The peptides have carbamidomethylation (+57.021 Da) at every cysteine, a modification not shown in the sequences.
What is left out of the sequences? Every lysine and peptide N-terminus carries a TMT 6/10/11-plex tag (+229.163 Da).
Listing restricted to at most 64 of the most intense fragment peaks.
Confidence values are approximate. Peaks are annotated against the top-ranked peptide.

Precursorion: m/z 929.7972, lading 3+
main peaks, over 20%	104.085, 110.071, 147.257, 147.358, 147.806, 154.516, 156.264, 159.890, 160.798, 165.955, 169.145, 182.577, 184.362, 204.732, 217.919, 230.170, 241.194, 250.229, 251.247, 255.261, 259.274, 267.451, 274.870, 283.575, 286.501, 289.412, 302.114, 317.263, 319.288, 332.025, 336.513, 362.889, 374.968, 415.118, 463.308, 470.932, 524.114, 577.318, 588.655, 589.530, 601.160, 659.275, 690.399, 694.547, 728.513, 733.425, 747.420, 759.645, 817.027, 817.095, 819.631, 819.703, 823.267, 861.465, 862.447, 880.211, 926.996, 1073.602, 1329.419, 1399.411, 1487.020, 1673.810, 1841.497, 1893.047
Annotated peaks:
463.308 y2+
1073.602 y8+
577.318 b3+
690.399 b4+
747.420 b5+
861.465 b6+
110.071 Imm-H
230.170 whole tag
Likeliest peptide: EAFIGNHEEIDDDPVDIADSK
Reliability: very likely
Mods: only the fixed ones
Chemical formula: C115[13C]8H189N27[15N]2O44
Monoisotopic mass: 2786.3652 Da
Share of listed intensity explained: 23%
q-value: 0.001
Source protein: 45 kDa calcium-binding protein (MGAL_10B057491, A0A8B6DSQ5)
Position in protein: 64-84
Organism: Mytilus galloprovincialis

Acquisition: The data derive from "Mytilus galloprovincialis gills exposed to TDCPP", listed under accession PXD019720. Sample source (organism): Mytilus galloprovincialis. Sample conditions: run type: fraction series; material: gills; mixed conditions: control, solvent control (acetone) and TDCPP 10 µg/L at 7 and 28 days; extract: high pH reversed-phase peptide fraction; fraction: fraction 1. Digestion: trypsin. Instrument used: LTQ Orbitrap Elite.